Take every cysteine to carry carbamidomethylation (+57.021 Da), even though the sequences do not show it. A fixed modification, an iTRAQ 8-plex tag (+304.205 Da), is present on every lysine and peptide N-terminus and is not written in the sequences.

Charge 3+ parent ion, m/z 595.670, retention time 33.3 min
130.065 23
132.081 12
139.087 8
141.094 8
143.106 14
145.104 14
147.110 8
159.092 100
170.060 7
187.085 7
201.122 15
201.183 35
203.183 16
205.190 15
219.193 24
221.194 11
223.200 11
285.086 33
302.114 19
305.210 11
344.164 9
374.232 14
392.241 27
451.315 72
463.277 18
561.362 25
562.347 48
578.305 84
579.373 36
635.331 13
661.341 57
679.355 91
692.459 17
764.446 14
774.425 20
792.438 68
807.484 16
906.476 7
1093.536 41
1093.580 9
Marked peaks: imm(W) (159.09); int(WD) (302.11); whole tag (305.21); b1 (392.24); y1 (451.32); b2 (463.28); y2-H2O (561.36); y2-NH3 (562.35); b3 (578.31); y2 (579.37); b4-H2O (661.34); b4 (679.36); y3 (692.46); b5-H2O (774.43); b5 (792.44); y4 (807.48); b7 (1093.54)
Peptide call: SADTLWDIQK - near certain, 99%
Chemical formula: C66[13C]14H129N19[15N]2O24
Monoisotopic mass: 1783.9930 Da
Matched intensity: 69%
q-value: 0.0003
Protein's organism: Felis catus
Measured neutral mass: 1783.988 Da

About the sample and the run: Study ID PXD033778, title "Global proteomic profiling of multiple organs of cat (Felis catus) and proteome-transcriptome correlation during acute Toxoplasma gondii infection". In terms of species, the sample is from Felis catus. Recorded for this sample: time: 7 days post-infection. The digestion used trypsin. Mass spectrometer: TripleTOF 5600.